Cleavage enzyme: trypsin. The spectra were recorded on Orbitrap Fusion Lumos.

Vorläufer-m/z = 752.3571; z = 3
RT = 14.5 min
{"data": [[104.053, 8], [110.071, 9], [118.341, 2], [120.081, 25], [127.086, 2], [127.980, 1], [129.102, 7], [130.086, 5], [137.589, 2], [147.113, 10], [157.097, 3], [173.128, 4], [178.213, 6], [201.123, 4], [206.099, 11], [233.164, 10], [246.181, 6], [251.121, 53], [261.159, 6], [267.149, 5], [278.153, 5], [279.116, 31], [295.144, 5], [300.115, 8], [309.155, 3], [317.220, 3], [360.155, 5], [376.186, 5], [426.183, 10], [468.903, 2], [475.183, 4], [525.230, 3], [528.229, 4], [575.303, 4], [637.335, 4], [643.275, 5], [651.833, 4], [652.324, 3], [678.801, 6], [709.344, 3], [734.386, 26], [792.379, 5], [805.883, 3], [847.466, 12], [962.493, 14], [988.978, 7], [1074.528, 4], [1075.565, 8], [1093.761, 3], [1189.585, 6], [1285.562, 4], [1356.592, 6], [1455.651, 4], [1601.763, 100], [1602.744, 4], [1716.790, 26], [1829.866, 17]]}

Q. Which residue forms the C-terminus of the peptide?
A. Lysine, K.

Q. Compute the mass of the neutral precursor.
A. 2254.049 Da, i.e. (m/z − 1.00728) × 3.

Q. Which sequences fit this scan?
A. MFFLDPSDLDVERDEEAVK, confident, 99%

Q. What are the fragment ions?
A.
104.053 imm. M
120.081 imm. F
129.102 y1-H2O+
130.086 y1-NH3+
147.113 y1+
233.164 FL-CO internal
246.181 y2+
251.121 a2+
261.159 FL internal
267.149 FF-CO internal
279.116 b2+
295.144 FF internal
317.220 y3+
376.186 FLD internal
426.183 b3+
528.229 PSDLD internal
575.303 y5+
651.833 y11++
709.344 y12++
792.379 y14-H2O++
988.978 y17++
1074.528 y9+
1189.585 y10+
1601.763 y14+
1716.790 y15+
1829.866 y16+

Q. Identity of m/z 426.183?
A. You are looking at b3+ at m/z 426.183, which corresponds to the first 3 residues (MFF), charge 1+.

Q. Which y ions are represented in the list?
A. y1, y2, y3, y5, y9, y10, y11, y12, y14, y15, y16 and y17.

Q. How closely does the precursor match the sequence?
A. Referenced to the computed m/z of 752.3561, the error is +1.4 ppm.